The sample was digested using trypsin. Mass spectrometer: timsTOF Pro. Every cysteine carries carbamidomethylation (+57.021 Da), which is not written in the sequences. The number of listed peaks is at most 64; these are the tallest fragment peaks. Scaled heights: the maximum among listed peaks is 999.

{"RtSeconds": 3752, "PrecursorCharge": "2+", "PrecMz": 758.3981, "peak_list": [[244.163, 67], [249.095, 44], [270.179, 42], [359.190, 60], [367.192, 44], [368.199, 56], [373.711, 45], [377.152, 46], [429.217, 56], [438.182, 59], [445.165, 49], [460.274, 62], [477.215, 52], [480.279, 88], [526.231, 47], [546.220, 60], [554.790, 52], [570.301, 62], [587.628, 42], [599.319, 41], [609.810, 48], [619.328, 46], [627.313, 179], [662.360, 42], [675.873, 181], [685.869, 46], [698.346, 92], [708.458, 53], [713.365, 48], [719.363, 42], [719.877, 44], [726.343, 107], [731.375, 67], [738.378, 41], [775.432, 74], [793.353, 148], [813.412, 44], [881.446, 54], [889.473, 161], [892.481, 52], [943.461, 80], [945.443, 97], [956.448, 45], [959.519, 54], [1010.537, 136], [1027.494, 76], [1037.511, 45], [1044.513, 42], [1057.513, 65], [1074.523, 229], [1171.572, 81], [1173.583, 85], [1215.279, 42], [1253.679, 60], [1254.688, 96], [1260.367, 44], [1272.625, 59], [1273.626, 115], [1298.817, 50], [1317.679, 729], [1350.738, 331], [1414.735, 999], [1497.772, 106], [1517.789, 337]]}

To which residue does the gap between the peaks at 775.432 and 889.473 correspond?
Subtraction gives 114.041, which matches the residue mass of asparagine (N) (114.043).

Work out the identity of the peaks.
y2 +PK at 244.163 | y3 +D at 359.190 | y7 at 775.432 | y8 +N at 889.473 | y12 at 1317.679 | y13 +P at 1414.735 | b4 at 367.192 | b5 +L at 480.279 | b6 +M(+15.99) at 627.313 | b9 +NGF at 945.443 | b10 +V at 1044.513 | b12 +LD at 1272.625 | y12-CH4SO at 1253.679 | y13-CH4SO at 1350.738 | b9-CH4SO at 881.446 | b10-NH3 at 1027.494 | a6 at 599.319 | PALM(+15.99) internal at 429.217

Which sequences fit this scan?
TPPALM(+15.99)NGFVLDPK
Reliability: firm